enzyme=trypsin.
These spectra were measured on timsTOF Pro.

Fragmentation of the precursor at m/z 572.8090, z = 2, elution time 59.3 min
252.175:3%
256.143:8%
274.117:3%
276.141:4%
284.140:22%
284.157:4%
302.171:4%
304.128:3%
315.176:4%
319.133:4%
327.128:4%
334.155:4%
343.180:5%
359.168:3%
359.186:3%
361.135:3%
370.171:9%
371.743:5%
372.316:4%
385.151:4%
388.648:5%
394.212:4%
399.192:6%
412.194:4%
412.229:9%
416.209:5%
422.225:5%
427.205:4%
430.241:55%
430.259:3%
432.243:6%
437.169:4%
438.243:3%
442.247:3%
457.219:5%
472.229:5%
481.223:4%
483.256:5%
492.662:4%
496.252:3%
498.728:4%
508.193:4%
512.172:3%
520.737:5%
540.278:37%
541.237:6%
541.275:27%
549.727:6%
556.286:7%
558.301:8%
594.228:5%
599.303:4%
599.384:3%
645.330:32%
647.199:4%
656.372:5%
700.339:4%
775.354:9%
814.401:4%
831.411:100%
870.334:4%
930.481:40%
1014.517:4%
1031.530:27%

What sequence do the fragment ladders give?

Charge 2+ and m/z 572.8090 put the neutral mass of the precursor at 1143.603 Da.

y fragments, read from the C-terminus, starting with one water and one proton (19.018):
y? 430.241: +411.223 = residues left unassigned
y? 558.301: +128.060 = Q
y? 645.330: +87.029 = S
y? 831.411: +186.081 = W
y? 930.481: +99.070 = V
y? 1031.530: +101.049 = T
How far from the last y ion to MH+? 113.08 = L/I

What the steps support is LTVWSQ[411.223]; they leave the rest open. L stands for leucine or isoleucine, which have the same mass.

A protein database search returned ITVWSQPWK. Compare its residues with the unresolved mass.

The gap of 411.223 is PWK, calculated 411.227.
Calculated mass 1143.608 Da; observed 1143.603 Da.

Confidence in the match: very high, 99%
Fragment matches: int(PW-CO) = 256.143 | int(WS) = 274.117 | int(PW) = 284.140 | int(QPW) = 412.194 | y6^2 = 416.209 | y3 = 430.241 | y4-NH3 = 541.275 | y4 = 558.301 | y5 = 645.330 | y6 = 831.411 | y7 = 930.481 | y8 = 1031.530